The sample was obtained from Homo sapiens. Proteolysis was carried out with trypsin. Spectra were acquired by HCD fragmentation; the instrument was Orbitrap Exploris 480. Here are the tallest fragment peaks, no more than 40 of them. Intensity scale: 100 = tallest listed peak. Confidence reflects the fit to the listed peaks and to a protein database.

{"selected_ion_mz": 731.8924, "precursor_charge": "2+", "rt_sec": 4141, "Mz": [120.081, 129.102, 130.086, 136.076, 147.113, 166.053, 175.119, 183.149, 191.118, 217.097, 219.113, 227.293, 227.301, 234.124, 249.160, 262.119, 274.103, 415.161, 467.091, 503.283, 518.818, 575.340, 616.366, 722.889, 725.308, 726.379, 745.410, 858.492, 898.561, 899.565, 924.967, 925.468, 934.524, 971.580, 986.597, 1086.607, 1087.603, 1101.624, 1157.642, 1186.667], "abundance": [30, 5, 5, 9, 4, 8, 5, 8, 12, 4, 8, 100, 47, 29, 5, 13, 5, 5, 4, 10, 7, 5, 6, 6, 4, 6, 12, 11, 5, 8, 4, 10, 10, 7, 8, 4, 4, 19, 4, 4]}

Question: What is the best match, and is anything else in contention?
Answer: FASADLIEIGLEGK
ID confidence: 99%

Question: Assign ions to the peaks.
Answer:
* 120.081 = imm F
* 129.102 = y1-H2O+
* 130.086 = y1-NH3+
* 147.113 = y1+
* 191.118 = a2+
* 219.113 = b2+
* 274.103 = int. SAD
* 503.283 = y5+
* 616.366 = y6+
* 722.889 = precursor-H2O++
* 745.410 = y7+
* 858.492 = y8+
* 971.580 = y9+
* 1086.607 = y10+
* 1087.603 = y10+ 13C
* 1157.642 = y11+

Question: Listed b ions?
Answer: b2.